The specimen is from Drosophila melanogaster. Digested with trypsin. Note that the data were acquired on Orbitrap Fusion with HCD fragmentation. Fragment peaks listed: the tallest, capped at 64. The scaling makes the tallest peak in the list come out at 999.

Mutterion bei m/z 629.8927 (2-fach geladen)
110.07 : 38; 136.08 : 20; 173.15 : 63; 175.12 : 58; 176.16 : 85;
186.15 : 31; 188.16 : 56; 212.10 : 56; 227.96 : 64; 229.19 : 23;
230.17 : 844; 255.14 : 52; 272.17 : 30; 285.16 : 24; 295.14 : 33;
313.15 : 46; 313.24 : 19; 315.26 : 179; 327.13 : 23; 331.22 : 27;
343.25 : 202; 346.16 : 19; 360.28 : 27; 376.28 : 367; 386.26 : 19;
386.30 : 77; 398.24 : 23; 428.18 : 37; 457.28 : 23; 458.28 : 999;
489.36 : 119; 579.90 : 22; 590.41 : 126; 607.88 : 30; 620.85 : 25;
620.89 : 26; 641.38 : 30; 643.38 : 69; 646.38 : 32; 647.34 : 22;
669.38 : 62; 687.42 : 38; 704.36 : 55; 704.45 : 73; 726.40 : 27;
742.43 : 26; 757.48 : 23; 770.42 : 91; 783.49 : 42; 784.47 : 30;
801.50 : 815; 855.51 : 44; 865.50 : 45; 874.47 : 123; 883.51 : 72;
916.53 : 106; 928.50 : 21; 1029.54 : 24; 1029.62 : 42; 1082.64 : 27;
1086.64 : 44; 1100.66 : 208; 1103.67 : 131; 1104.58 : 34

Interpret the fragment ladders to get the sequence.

For the precursor at m/z 629.8927 in charge state 2+, the neutral mass is 1257.771 Da.

y series (read from the C-terminus; start 19.018, water plus a proton):
y1 376.28: +357.26 = K(+229.16)
y2 489.36: +113.08 = L/I
y3 590.41: +101.05 = T
y4 704.45: +114.04 = N
y5 801.50: +97.05 = P
y6 916.53: +115.03 = D
Step from the last y ion to MH+: 342.25 = L/I with the terminal +229.16

Series: b; read from: N-terminus; start: a proton (1.007):
b1 343.25: +342.24 = L/I with the terminal +229.16
b2 458.28: +115.03 = D
b4 669.38: +211.10 = possibly N + P
b5 770.42: +101.04 = T
b6 883.51: +113.09 = L/I
Going from the last b ion to the whole peptide (MH+ minus water): 357.26 = K(+229.16)

The match is (tmt)-LDPNTIK(tmt) (calculated mass 1257.770 Da). Note that the steps do not separate L from I.

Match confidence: 99%
Peak assignments: 212.10: PN internal, 230.17: tag ion, 295.14: PNT-H2O internal, 313.15: PNT internal, 315.26: a1, 327.13: DPN internal, 343.25: b1, 376.28: y1, 428.18: DPNT internal, 458.28: b2, 489.36: y2, 590.41: y3, 620.89: parent-H2O(2+), 641.38: a4, 669.38: b4, 687.42: y4-NH3, 704.45: y4, 742.43: a5, 770.42: b5, 783.49: y5-H2O, 784.47: y5-NH3, 801.50: y5, 855.51: a6, 865.50: b6-H2O, 883.51: b6, 916.53: y6